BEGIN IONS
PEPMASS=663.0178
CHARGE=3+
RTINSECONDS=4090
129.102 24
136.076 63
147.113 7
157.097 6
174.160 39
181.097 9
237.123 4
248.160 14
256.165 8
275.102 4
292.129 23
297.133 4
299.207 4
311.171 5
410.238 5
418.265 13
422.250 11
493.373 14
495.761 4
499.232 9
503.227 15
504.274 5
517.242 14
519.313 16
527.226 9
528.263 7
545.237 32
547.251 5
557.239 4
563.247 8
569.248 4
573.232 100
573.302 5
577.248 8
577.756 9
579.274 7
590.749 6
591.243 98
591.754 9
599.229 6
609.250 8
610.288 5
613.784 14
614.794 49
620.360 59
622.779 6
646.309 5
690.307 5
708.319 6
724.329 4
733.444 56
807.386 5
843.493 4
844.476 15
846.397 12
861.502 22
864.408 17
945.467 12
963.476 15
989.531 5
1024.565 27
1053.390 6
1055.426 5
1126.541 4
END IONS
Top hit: VGVATYTDGVYQLTTGLTK
Conf.: firm
Mods: none
Molecular formula: C89H143N21O30
Calculated monoisotopic mass: 1986.0310 Da
Intensity explained: 45%
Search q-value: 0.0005
Stretches of unproven order: V1-G2, A4-D8, G16-L17
Identified fragments: 147.113 y_1, 248.160 y_2, 418.265 y_4, 519.313 y_5, 620.360 y_6, 733.444 y_7, 861.502 y_8, 1024.565 y_9, 157.097 b_2, 256.165 b_3, 807.386 b_8, 864.408 b_9, 963.476 b_10, 1126.541 b_11, 843.493 y_8-H2O, 844.476 y_8-NH3, 422.250 y_8-H2O(2+), 504.274 y_9-NH3(2+), 410.238 b_5-H2O, 573.302 b_6-H2O, 846.397 b_9-H2O, 945.467 b_10-H2O, 129.102 a_2, 292.129 internal-YQ, 136.076 Y immonium

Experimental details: The sample: organism: Lactiplantibacillus plantarum; strain: PCM 2675; material: extracellular vesicles; medium: MRS agar. Proteins were cut into peptides with trypsin. Mass spectrometer: Q Exactive HF.